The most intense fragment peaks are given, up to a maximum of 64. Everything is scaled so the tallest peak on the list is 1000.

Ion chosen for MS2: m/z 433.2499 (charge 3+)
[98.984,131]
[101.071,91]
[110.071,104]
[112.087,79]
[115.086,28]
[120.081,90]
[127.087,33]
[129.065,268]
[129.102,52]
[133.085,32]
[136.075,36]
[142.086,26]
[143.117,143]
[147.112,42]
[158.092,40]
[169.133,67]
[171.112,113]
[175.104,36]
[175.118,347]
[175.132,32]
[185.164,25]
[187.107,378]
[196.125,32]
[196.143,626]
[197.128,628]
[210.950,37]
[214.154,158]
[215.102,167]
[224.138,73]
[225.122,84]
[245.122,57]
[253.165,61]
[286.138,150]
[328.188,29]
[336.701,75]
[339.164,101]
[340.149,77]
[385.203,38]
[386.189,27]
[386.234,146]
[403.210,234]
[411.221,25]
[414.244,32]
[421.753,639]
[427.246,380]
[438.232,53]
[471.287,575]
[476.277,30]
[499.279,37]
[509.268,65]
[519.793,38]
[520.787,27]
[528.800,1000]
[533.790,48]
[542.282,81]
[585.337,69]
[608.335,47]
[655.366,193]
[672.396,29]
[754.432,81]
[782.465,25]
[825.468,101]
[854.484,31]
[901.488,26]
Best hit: QIDVAVLRPMR
Posterior probability: 0.99
Molecular formula: C56H100N18O15S | Calculated monoisotopic mass: 1296.7336 Da | Precursor mass error: -4.4 ppm | Order not fixed by the main ion series: L7-R8, P9-M10
Ions assigned:
[98.984,131] unknown
[101.071,91] a1
[110.071,104] unknown
[112.087,79] immonium R-NH3
[115.086,28] unknown
[120.081,90] unknown
[127.087,33] unknown
[129.065,268] unknown
[129.102,52] unknown
[133.085,32] unknown
[136.075,36] unknown
[142.086,26] unknown
[143.117,143] int(VA-CO)
[147.112,42] unknown
[158.092,40] y1-NH3
[169.133,67] unknown
[171.112,113] int(VA)
[175.104,36] unknown
[175.118,347] y1
[175.132,32] unknown
[185.164,25] unknown
[187.107,378] int(DV-CO)
[196.125,32] unknown
[196.143,626] unknown
[197.128,628] unknown
[210.950,37] unknown
[214.154,158] a2
[215.102,167] int(DV)
[224.138,73] b2-H2O
[225.122,84] b2-NH3
[245.122,57] unknown
[253.165,61] unknown
[286.138,150] int(DVA)
[328.188,29] y5-NH3++
[336.701,75] y5++
[339.164,101] b3-H2O
[340.149,77] b3-NH3
[385.203,38] int(DVAV)
[386.189,27] unknown
[386.234,146] y6++
[403.210,234] y3
[411.221,25] unknown
[414.244,32] unknown
[421.753,639] y7++
[427.246,380] precursor-H2O+++
[438.232,53] b4-H2O
[471.287,575] y8++
[476.277,30] unknown
[499.279,37] unknown
[509.268,65] b5-H2O
[519.793,38] y9-H2O++
[520.787,27] unknown
[528.800,1000] y9++
[533.790,48] unknown
[542.282,81] y4-NH3
[585.337,69] y10++
[608.335,47] b6-H2O
[655.366,193] y5-NH3
[672.396,29] y5
[754.432,81] y6-NH3
[782.465,25] unknown
[825.468,101] y7-NH3
[854.484,31] unknown
[901.488,26] unknown

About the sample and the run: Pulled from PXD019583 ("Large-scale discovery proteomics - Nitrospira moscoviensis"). The material is from Nitrospira moscoviensis. Recorded for this sample: run type: fraction series; strain: M-1; genome: NZ_CP011801.1; material: cells; medium: NOB mineral salts medium with nitrite; setting: membrane bioreactor, steady state; extract: soluble protein fraction, high pH reversed-phase fractionated; fraction: high pH fraction 6. Protease: trypsin. Tandem mass spectra were obtained on Q Exactive.